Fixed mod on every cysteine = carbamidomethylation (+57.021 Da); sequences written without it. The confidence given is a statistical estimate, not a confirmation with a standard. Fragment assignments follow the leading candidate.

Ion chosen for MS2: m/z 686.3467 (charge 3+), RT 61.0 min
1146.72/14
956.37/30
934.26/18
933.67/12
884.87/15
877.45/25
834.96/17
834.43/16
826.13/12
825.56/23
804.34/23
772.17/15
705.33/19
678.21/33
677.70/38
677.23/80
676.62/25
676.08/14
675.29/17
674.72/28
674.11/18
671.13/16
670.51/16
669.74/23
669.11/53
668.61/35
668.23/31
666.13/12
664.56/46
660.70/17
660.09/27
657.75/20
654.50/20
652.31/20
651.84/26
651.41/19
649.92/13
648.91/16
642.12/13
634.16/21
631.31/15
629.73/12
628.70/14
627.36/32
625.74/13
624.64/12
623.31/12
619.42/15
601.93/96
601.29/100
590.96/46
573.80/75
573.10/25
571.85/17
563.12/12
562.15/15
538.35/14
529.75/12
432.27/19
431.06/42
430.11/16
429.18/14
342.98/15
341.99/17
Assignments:
y6: 562.15
y9: 877.45
y12²⁺: 627.36
y13²⁺: 677.23
b7: 705.33
b8: 804.34
b11²⁺: 590.96
b16²⁺: 834.43
b17²⁺: 884.87
b16-H2O²⁺: 825.56
Peptide call: TAGYQALVQFTDAETATAAK (highly likely)
Modifications: none; Calculated mass: 2056.0113 Da; Error: +3.4 ppm; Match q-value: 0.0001

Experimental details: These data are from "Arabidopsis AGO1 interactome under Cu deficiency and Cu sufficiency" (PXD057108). The sample analysed here came from Arabidopsis thaliana. Sample conditions: strain: Col-0; material: seedlings; time: 12 days growth; extract: Strep-Tactin affinity purification of TST-AGO1 complexes. Digestion: trypsin. Note that the data were acquired on Orbitrap Fusion with CID fragmentation. Low-resolution MS/MS; allow 0.5 m/z on fragment masses.